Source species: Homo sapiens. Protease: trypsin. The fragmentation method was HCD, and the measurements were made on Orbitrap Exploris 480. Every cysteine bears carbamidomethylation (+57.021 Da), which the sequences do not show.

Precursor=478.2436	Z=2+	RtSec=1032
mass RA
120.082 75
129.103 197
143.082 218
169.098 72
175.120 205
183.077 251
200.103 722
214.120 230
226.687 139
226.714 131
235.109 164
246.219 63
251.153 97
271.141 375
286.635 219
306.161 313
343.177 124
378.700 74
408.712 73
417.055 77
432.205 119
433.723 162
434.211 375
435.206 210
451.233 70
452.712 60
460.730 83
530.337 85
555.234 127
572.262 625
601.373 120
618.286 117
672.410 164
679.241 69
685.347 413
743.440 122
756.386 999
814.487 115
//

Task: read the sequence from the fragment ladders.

With a charge of 2+, the precursor at m/z 478.2436 amounts to 954.473 Da as a neutral molecule.

y-ion ladder, read starting at the C-terminus, from H2O plus a proton (19.018):
y1 175.120: +156.102 = R
y2 306.161: +131.041 = M
y3 435.206: +129.045 = E
y4 572.262: +137.056 = H
y5 685.347: +113.085 = L/I
y6 756.386: +71.039 = A
MH+ - last y ion: 199.09 = a mass that would fit A + Q

With a proton (1.007) as the starting point, the b ladder from the N-terminus reads:
b2 200.103: +199.096 = a mass that would fit A + Q
b3 271.141: +71.038 = A

Putting the steps together: [199.096 Da]ALHEMR. This is not a full sequence. Mass does not tell L from I, so L stands for either.

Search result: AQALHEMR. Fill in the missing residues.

AQ accounts for the 199.096 gap (calc. 199.096).
The whole peptide comes to 954.471 Da, against 954.473 measured.

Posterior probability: 99%
Fragment assignments:
* 756.386 = y6
* 200.103 = b2
* 572.262 = y4
* 685.347 = y5
* 271.141 = b3
* 434.211 = y7-NH3^2+
* 306.161 = y2
* 183.077 = b2-NH3
* 286.635 = y4^2+
* 435.206 = y3
* 175.120 = y1
* 433.723 = y7-H2O^2+
* 555.234 = y4-NH3
* 343.177 = y5^2+
* 251.153 = int(LH)
* 378.700 = y6^2+
* 451.233 = int(ALHE)